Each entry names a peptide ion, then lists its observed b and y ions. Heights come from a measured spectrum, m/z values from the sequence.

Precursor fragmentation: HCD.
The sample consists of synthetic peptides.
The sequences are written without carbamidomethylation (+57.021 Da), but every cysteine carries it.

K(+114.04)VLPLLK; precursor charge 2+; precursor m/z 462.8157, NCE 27
147.113 51 y1
260.197 28 y2
276.679 2 b4²⁺
342.214 20 b2
373.281 5 y3
455.298 46 b3
470.334 89 y4
552.350 3 b4
583.418 100 y5
665.434 32 b5
682.486 25 y6
778.519 30 b6

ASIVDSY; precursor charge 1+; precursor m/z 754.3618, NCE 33
159.076 17 b2
182.081 41 y1
269.113 72 y2
272.160 100 b3
371.229 28 b4
384.140 14 y3
483.209 14 y4
486.256 14 b5
573.288 7 b6

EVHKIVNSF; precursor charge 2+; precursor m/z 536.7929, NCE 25
166.086 23 y1
229.118 6 b2
253.118 40 y2
366.177 15 b3
367.161 18 y3
410.737 6 b7²⁺
422.737 100 y7²⁺
454.253 25 b8²⁺
466.230 5 y4
472.272 16 y8²⁺
494.272 8 b4
579.314 4 y5
607.356 12 b5
706.425 21 b6
707.409 31 y6
820.468 17 b7
844.468 39 y7
907.500 7 b8

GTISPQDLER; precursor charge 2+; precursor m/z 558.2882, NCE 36
159.076 10 b2
175.119 26 y1
272.160 3 b3
304.162 4 y2
359.193 6 b4
379.196 37 y6²⁺
417.246 21 y3
422.712 5 y7²⁺
532.273 15 y4
660.331 17 y5
757.384 100 y6
844.416 74 y7
957.500 11 y8

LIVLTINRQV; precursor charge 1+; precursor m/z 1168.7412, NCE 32
227.175 87 b2
246.145 15 y2
326.244 100 b3
402.246 27 y3
439.328 37 b4
516.289 23 y4
540.376 52 b5
629.373 16 y5
653.460 8 b6
730.421 11 y6
767.503 4 b7
843.505 10 y7
923.604 89 b8
942.573 8 y8
1051.662 31 b9

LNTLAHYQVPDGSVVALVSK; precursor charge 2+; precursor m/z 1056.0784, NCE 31
147.113 10 y1
228.134 5 b2
234.145 32 y2
329.182 14 b3
333.213 25 y3
442.266 3 b4
446.297 17 y4
517.334 20 y5
616.403 10 y6
650.362 29 b6
655.330 5 b12²⁺
698.846 27 b13²⁺
748.381 22 b14²⁺
797.915 28 b15²⁺
799.930 23 y15²⁺
813.425 29 b7
833.433 29 b16²⁺
835.449 5 y16²⁺
859.525 14 y9
941.484 32 b8
942.515 8 y18²⁺
1040.552 100 b9
1071.604 67 y11
1170.673 11 y12
1252.632 15 b11
1298.731 14 y13
1396.686 10 b13
1461.795 23 y14
1495.754 10 b14
1594.822 4 b15
1598.854 11 y15
1665.859 9 b16

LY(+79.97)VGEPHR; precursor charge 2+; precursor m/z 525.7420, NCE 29
175.119 12 y1
312.178 2 y2
347.685 3 y6²⁺
357.121 90 b2
409.231 60 y3
456.189 19 b3
469.200 10 y7²⁺
513.211 6 b4
538.273 7 y4
595.295 61 y5
642.253 8 b5
694.363 100 y6
876.365 4 b7
937.393 27 y7

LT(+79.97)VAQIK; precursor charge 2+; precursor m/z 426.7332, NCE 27
147.113 17 y1
260.197 25 y2
279.684 4 y5²⁺
295.105 16 b2
388.255 15 y3
459.293 100 y4
558.361 96 y5
739.375 15 y6

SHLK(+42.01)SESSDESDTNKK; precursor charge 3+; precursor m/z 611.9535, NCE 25
147.113 3 y1
225.098 45 b2
245.653 8 y4²⁺
338.182 13 b3
346.682 12 y6²⁺
362.685 2 b6²⁺
389.251 2 y3
406.201 10 b7²⁺
411.204 20 y7²⁺
468.717 10 y8²⁺
490.298 10 y4
507.230 11 b9²⁺
508.288 17 b4
512.233 10 y9²⁺
555.749 16 y10²⁺
571.752 6 b10²⁺
595.320 6 b5
605.325 10 y5
615.268 3 b11²⁺
620.270 1 y11²⁺
663.786 19 y12²⁺
672.781 4 b12²⁺
692.357 25 y6
724.362 17 b6
748.839 32 y13²⁺
805.381 100 y14²⁺
811.394 10 b7
821.400 12 y7
898.427 4 b8
936.427 12 y8
1013.453 14 b9
1023.459 8 y9
1110.491 4 y10
1142.496 4 b10
1326.566 1 y12
1344.555 1 b12

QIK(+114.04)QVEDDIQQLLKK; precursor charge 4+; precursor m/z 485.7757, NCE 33
147.113 42 y1
242.150 33 b2
242.648 3 b3²⁺
275.208 55 y2
306.677 5 b4²⁺
379.250 13 y6²⁺
388.292 35 y3
435.792 39 y7²⁺
484.288 32 b3
493.306 44 y8²⁺
501.376 37 y4
550.819 100 y9²⁺
566.984 5 y13³⁺
615.340 93 y10²⁺
629.434 64 y5
664.875 35 y11²⁺
728.904 5 y12²⁺
757.493 75 y6
870.577 19 y7
955.484 4 b7
985.604 12 y8
1070.511 6 b8
1100.631 13 y9
1229.674 8 y10